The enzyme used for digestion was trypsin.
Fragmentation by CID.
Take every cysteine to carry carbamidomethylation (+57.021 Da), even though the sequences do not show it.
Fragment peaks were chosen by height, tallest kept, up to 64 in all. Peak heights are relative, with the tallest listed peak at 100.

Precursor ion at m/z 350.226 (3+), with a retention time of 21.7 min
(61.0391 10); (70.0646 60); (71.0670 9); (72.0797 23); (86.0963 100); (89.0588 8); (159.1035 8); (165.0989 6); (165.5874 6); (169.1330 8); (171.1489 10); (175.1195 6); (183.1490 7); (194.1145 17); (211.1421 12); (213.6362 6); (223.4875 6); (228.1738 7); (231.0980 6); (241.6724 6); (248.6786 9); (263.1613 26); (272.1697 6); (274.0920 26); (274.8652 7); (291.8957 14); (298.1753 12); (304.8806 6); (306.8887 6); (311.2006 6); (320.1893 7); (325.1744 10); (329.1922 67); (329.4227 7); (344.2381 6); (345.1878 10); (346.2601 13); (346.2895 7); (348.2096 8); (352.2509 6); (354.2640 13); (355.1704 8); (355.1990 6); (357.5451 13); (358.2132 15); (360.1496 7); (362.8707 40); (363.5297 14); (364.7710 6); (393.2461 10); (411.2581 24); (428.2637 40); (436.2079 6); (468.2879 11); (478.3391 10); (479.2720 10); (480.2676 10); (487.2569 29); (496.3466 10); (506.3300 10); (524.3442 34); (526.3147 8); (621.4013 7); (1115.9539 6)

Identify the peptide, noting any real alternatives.
  LPLSLPVGPR, 90%

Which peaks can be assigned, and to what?
70.0646 (immonium P) | 71.0670 (immonium P isotope) | 72.0797 (immonium V) | 86.0963 (immonium L/I) | 165.0989 (y3^2) | 175.1195 (y1) | 183.1490 (a2) | 211.1421 (b2) | 263.1613 (y5^2) | 272.1697 (y2) | 298.1753 (int(PLS)) | 329.1922 (y3) | 393.2461 (b4-18) | 411.2581 (b4) | 428.2637 (y4) | 468.2879 (y9^2) | 496.3466 (a5) | 506.3300 (b5-18) | 524.3442 (b5) | 621.4013 (b6)